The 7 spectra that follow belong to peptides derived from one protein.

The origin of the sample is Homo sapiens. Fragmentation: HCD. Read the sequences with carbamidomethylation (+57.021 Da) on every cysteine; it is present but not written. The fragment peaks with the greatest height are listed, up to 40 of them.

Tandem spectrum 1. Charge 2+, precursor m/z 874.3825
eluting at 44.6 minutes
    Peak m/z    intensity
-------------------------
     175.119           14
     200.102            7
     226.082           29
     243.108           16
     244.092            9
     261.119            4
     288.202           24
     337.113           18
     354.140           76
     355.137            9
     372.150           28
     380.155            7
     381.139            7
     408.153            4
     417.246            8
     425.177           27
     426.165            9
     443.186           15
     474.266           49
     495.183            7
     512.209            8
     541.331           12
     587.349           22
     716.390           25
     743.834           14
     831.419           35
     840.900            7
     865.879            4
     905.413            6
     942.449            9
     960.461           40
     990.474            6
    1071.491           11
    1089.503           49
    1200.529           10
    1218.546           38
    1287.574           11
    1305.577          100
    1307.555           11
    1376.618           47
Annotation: 175.12 is y1; 288.20 is y2; 417.25 is y3; 474.27 is y4; 587.35 is y5; 716.39 is y6; 831.42 is y7; 960.46 is y8; 1089.50 is y9; 1218.55 is y10; 1305.58 is y11; 1376.62 is y12; 244.09 is b2; 372.15 is b3; 443.19 is b4; 942.45 is y8-H2O; 1071.49 is y9-H2O; 1200.53 is y10-H2O; 1287.57 is y11-H2O; 743.83 is y13-H2O²⁺; 226.08 is b2-H2O; 354.14 is b3-H2O; 425.18 is b4-H2O; 426.17 is b4-NH3; 512.21 is b5-H2O; 200.10 is int(QA); 243.11 is int(NQ)
Proposed sequence: ENQASEEEDELGELR
Probability correct: 99%
Close rivals: -

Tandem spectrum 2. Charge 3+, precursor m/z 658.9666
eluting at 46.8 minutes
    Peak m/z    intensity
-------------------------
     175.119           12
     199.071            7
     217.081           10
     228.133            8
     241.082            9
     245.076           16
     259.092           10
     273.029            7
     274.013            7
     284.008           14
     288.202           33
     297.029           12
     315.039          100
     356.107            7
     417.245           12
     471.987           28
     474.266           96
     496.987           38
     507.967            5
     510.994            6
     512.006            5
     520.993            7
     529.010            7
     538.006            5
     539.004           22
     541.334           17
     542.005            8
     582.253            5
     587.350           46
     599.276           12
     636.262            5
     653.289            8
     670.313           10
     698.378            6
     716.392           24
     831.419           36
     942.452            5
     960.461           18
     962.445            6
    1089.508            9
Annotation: 175.12 is y1; 288.20 is y2; 417.25 is y3; 474.27 is y4; 587.35 is y5; 716.39 is y6; 831.42 is y7; 960.46 is y8; 1089.51 is y9; 653.29 is y11²⁺; 228.13 is b2; 599.28 is b5; 670.31 is b6; 698.38 is y6-H2O; 942.45 is y8-H2O; 582.25 is b5-NH3; 199.07 is int(SE-H2O); 217.08 is int(SE); 241.08 is int(EE-H2O); 245.08 is int(ED); 259.09 is int(EE)
Proposed sequence: LNENQASEEEDELGELR
Probability correct: 99%
Close rivals: -

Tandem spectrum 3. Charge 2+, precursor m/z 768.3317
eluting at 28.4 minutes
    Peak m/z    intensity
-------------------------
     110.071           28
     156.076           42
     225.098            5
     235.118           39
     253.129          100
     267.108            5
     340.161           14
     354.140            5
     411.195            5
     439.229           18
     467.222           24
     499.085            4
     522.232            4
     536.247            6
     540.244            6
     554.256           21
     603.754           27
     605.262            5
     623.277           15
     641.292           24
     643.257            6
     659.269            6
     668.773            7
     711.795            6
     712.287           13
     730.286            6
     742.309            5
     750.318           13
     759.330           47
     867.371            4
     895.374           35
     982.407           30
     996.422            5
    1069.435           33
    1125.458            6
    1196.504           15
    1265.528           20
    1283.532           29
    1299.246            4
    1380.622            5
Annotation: 156.08 is y1; 253.13 is y2; 340.16 is y3; 411.20 is y4; 540.24 is y5; 895.37 is y8; 982.41 is y9; 1069.44 is y10; 603.75 is y11²⁺; 711.80 is y13²⁺; 467.22 is b4; 554.26 is b5; 641.29 is b6; 867.37 is b8; 996.42 is b9; 1125.46 is b10; 1196.50 is b11; 1283.53 is b12; 235.12 is y2-H2O; 522.23 is y5-H2O; 659.27 is y12-H2O²⁺; 536.25 is b5-H2O; 623.28 is b6-H2O; 1265.53 is b12-H2O; 439.23 is a4; 759.33 is p-H2O²⁺; 225.10 is int(HS); 267.11 is int(EH); 354.14 is int(SEH); 643.26 is int(PEEEAS); 110.07 is imm. H
Proposed sequence: LSEHSSPEEEASPH
Probability correct: 99%
Close rivals: -

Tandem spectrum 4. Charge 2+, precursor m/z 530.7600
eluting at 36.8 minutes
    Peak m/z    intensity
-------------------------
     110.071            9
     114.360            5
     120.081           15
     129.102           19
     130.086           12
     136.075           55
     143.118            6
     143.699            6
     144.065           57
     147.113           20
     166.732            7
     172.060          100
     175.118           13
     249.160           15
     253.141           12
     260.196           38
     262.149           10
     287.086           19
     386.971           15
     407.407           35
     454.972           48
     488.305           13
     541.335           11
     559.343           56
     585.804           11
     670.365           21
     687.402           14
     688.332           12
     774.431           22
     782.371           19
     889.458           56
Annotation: 147.11 is y1; 260.20 is y2; 488.31 is y4; 559.34 is y5; 687.40 is y6; 774.43 is y7; 889.46 is y8; 172.06 is b1; 287.09 is b2; 129.10 is y1-H2O; 130.09 is y1-NH3; 541.34 is y5-H2O; 144.07 is a1
Proposed sequence: (+42.01)-EDSQAEVLK
Probability correct: 99%
Close rivals: -

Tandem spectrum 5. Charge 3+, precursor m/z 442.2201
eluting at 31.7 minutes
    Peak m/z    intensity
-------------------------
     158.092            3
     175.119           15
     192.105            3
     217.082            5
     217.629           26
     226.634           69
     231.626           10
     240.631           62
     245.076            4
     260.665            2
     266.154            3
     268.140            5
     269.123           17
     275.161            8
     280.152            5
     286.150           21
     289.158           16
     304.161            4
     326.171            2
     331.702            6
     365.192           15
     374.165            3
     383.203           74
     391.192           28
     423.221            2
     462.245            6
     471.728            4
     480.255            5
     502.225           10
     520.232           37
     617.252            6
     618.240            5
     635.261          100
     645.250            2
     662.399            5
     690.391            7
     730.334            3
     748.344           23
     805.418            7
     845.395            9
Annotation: 175.12 is y1; 304.16 is y2; 391.19 is y3; 520.23 is y4; 635.26 is y5; 748.34 is y6; 845.40 is y7; 471.73 is y8²⁺; 286.15 is b2; 383.20 is b3; 192.11 is b3²⁺; 480.26 is b4; 240.63 is b4²⁺; 289.16 is b5²⁺; 690.39 is b6; 805.42 is b7; 158.09 is y1-NH3; 374.17 is y3-NH3; 502.23 is y4-H2O; 617.25 is y5-H2O; 618.24 is y5-NH3; 730.33 is y6-H2O; 268.14 is b2-H2O; 269.12 is b2-NH3; 365.19 is b3-H2O; 462.25 is b4-H2O; 231.63 is b4-H2O²⁺; 280.15 is b5-H2O²⁺; 662.40 is a6; 217.08 is int(ES); 245.08 is int(DE); 326.17 is int(PLD); 423.22 is int(PPLD)
Proposed sequence: ERPPPLDESER
Probability correct: 99%
Close rivals: -

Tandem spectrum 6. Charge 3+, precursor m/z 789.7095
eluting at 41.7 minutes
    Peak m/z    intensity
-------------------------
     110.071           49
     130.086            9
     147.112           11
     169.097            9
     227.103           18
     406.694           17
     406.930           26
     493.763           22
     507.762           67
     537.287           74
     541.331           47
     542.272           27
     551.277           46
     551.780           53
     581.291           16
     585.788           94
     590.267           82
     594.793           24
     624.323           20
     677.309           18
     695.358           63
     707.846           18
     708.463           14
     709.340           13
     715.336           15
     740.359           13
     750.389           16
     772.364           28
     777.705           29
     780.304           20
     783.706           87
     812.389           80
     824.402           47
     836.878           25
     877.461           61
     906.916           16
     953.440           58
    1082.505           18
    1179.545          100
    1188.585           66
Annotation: 537.29 is y4; 624.32 is y5; 695.36 is y6; 824.40 is y7; 953.44 is y8; 1082.51 is y9; 1179.55 is y10; 590.27 is y10²⁺; 677.31 is y12²⁺; 877.46 is b7; 507.76 is b8²⁺; 551.28 is b9²⁺; 1188.59 is b10; 594.79 is b10²⁺; 707.85 is b12²⁺; 772.36 is b13²⁺; 836.88 is b14²⁺; 542.27 is b9-H2O²⁺; 585.79 is b10-H2O²⁺; 906.92 is b16-H2O²⁺; 783.71 is p-H2O³⁺; 227.10 is int(PE); 110.07 is imm. H; 551.78 is b9²⁺ 13C
Proposed sequence: MLFRLSEHSSPEEEASPHQR
Probability correct: 99%
Close rivals: -

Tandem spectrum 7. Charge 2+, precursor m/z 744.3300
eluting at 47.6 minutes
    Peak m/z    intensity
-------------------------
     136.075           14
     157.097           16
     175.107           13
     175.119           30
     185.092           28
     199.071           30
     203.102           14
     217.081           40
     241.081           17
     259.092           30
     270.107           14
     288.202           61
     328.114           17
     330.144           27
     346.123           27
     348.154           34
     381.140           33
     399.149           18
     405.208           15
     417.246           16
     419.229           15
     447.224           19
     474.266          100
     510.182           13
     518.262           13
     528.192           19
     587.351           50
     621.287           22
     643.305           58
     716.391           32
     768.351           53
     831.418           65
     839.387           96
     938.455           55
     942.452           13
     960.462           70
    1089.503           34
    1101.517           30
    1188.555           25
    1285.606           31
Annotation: 175.12 is y1; 288.20 is y2; 417.25 is y3; 474.27 is y4; 587.35 is y5; 716.39 is y6; 831.42 is y7; 960.46 is y8; 1089.50 is y9; 270.11 is b3; 399.15 is b4; 528.19 is b5; 942.45 is y8-H2O; 381.14 is b4-H2O; 510.18 is b5-H2O; 199.07 is int(SE-H2O); 217.08 is int(SE); 241.08 is int(EE-H2O); 259.09 is int(EE); 328.11 is int(SEE-H2O); 346.12 is int(SEE)
Proposed sequence: (-17.03)-QASEEEDELGELR
Probability correct: 99%
Close rivals: -

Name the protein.
Protein phosphatase 1 regulatory subunit 1B (PPP1R1B, Q9UD71).

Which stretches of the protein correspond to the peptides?
MLFRLSEHSSPEEEASPHQR (37-56), LSEHSSPEEEASPH (41-54), LNENQASEEEDELGELR (96-112), ENQASEEEDELGELR (98-112), QASEEEDELGELR (100-112), EDSQAEVLK (135-143), ERPPPLDESER (164-174).

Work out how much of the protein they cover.
They cover 57 of 204 residues (28%).